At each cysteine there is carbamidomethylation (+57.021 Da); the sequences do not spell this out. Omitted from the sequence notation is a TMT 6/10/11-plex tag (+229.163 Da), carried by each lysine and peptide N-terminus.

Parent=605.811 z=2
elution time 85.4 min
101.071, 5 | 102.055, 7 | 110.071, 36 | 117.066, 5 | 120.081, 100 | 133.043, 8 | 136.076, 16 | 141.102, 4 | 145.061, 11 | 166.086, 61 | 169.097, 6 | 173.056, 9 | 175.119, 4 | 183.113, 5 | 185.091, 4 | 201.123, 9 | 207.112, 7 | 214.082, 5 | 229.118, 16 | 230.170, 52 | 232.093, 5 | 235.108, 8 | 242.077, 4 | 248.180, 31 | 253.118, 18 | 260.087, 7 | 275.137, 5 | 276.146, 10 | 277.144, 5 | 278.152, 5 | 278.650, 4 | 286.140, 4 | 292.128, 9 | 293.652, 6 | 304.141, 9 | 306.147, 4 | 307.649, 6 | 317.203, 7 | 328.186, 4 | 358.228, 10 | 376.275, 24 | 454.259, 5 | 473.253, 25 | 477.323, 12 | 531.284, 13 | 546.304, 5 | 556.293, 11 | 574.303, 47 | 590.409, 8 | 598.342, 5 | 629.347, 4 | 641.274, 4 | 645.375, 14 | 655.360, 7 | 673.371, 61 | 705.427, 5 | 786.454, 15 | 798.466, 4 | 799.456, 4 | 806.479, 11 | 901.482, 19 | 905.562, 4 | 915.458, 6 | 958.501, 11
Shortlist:
1) QDTVIDGSF: about even
2) QDTVLDGSF: about even
Mass alone cannot separate the I and L versions.
Precursor neutral mass: 1209.607 Da
Ions assigned for the first candidate:
101.071	immonium Q
117.066	int GS-CO
120.081	immonium F
145.061	int GS
166.086	y1
173.056	int DG
183.113	int TV-H2O
201.123	int TV
229.118	int ID
230.170	tag ion
235.108	y2-H2O
242.077	int DGS-H2O
253.118	y2
260.087	int DGS
286.140	int IDG
292.128	y3-H2O
328.186	int VID
358.228	b1
473.253	b2
546.304	a3
556.293	b3-H2O
574.303	b3
645.375	a4
655.360	b4-H2O
673.371	b4
786.454	b5
901.482	b6
958.501	b7

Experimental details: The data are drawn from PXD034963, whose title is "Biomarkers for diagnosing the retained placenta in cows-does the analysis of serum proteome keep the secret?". Sample from Bos taurus. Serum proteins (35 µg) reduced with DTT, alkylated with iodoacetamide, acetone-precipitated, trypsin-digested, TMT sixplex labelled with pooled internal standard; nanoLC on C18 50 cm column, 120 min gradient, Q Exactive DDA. Digest: trypsin. Mass spectrometer used: Q Exactive.